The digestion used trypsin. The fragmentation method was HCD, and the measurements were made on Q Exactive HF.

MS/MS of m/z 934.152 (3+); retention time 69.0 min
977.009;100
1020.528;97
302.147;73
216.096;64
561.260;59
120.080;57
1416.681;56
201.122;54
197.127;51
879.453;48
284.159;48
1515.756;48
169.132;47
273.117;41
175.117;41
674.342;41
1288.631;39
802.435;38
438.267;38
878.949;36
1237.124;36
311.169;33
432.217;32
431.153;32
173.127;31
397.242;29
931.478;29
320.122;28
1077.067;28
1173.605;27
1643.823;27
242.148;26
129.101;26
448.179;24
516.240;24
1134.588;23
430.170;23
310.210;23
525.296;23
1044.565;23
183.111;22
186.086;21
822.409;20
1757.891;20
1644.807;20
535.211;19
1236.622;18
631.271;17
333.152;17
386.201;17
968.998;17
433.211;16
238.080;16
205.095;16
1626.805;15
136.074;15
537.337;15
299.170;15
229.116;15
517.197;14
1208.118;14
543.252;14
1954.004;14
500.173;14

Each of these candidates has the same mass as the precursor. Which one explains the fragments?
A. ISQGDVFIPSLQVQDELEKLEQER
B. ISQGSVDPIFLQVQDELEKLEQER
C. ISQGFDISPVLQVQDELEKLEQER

Best fit: C

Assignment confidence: 0.99
Fragment assignments: 120.080 is Imm-F, 169.132 is PV-CO internal, 173.127 is a2, 175.117 is y1, 183.111 is b2-H2O, 186.086 is QG internal, 197.127 is PV internal, 201.122 is b2, 205.095 is GF internal, 216.096 is SQ internal, 229.116 is DI internal, 242.148 is LQ internal, 273.117 is SQG internal, 284.159 is SPV internal, 310.210 is PVL internal, 311.169 is b3-H2O, 320.122 is GFD internal, 333.152 is QGF internal, 386.201 is b4, 397.242 is ISPV internal, 432.217 is y3, 438.267 is PVLQ internal, 448.179 is QGFD internal, 516.240 is b5-NH3, 537.337 is PVLQV internal, 543.252 is y4-H2O, 561.260 is y4, 631.271 is b6-NH3, 674.342 is y5, 802.435 is y6, 822.409 is y13 2+, 878.949 is y14 2+, 879.453 is y14 2+ iso1, 931.478 is y7, 977.009 is y16 2+, 1020.528 is y17 2+, 1044.565 is y8, 1077.067 is y18 2+, 1134.588 is y19 2+, 1173.605 is y9, 1208.118 is y20 2+, 1236.622 is y21 2+, 1237.124 is y21 2+ iso1, 1288.631 is y10, 1416.681 is y11, 1515.756 is y12, 1643.823 is y13